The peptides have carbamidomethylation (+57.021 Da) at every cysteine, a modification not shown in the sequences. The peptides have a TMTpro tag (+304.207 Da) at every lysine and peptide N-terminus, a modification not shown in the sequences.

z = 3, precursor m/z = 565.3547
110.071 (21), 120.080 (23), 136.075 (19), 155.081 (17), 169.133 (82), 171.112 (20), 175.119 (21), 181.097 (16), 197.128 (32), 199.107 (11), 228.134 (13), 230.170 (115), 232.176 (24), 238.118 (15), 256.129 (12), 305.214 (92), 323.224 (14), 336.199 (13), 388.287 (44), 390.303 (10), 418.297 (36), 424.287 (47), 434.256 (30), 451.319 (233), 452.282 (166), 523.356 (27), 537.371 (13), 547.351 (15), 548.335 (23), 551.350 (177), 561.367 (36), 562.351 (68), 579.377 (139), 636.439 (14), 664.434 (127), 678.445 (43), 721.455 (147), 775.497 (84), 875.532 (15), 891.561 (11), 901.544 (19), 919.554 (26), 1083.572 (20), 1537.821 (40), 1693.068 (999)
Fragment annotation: y1 +K 451.32, y2 +Q 579.38, y3 +V 678.45, y4 +P 775.50, b1 +F 452.28, b2 +V 551.35, b3 +L 664.43, b4 +G 721.46, b6 +PT 919.55, y2-H2O 561.37, y2-NH3 562.35, b6-H2O 901.54, a1 424.29, a2 523.36, a3 636.44, a6 891.56, internal GP 155.08, internal PV-CO 169.13, internal LG 171.11, internal PT-H2O 181.10, internal PV 197.13, internal PT 199.11, internal VQ 228.13, internal GPT-H2O 238.12, internal GPT 256.13, imm(F) 120.08, whole tag 305.21
Top candidate: FVLGPTPVQK
Match confidence: high
Other possibilities: none found
Mods: only the fixed ones | Formula: C68[13C]14H134N14[15N]4O19 | Precursor error: -0.1 ppm | Bonds covered: 8 of 9 | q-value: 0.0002 | Protein match: Fibroblast growth factor receptor substrate 2 (Frs2, Q8C180) | Position in protein: 251-260 | Order not shown by the fragments: P5-T6

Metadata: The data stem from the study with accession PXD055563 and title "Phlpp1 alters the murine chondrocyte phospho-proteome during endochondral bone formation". The sample material stems from Mus musculus. Experimental condition: material: chondrocytes; extract: total protein (unenriched); fraction: 11. Proteins were digested with trypsin. The measurements were made on Orbitrap Fusion Lumos.